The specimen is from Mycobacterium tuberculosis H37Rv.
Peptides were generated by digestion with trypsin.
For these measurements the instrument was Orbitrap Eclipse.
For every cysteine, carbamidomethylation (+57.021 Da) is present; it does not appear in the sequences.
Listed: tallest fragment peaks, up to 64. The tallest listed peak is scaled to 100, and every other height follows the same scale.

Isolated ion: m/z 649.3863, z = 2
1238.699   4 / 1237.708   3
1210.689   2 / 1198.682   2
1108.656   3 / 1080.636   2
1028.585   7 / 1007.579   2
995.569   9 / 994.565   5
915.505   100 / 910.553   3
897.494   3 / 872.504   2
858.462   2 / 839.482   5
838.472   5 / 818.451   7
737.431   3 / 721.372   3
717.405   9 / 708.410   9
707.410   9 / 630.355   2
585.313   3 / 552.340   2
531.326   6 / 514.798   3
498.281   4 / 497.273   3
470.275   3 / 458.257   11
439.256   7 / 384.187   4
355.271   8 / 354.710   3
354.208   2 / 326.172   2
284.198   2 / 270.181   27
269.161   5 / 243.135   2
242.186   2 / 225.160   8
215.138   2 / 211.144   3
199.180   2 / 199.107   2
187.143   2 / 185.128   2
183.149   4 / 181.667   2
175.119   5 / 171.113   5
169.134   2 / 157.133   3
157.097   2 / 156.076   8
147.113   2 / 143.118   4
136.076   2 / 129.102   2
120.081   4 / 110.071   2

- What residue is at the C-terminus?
  It is arginine (R).

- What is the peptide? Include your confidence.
  * VGLLPTWGLSVR: 99%

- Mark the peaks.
  y1 at 175.12, y5 at 531.33, y6 at 717.41, y7 at 818.45, y8 at 915.51, y8²⁺ at 458.26, y9 at 1028.59, y9²⁺ at 514.80, b2 at 157.10, b3 at 270.18, y8-H2O at 897.49, a2 at 129.10, a3 at 242.19, int. GL-CO at 143.12, int. GL at 171.11, int. LP-CO at 183.15, int. PT at 199.11, int. LP at 211.14, int. GLL at 284.20
Likely co-fragmented peptide: IAERPGLTVGLEPLLDLH [z=3] - y1 at 156.08, b2 at 185.13, y2 at 269.16, y3 at 384.19, b4 at 470.28, y4 at 497.27, y6 at 707.41, b7 at 737.43, b10 at 994.57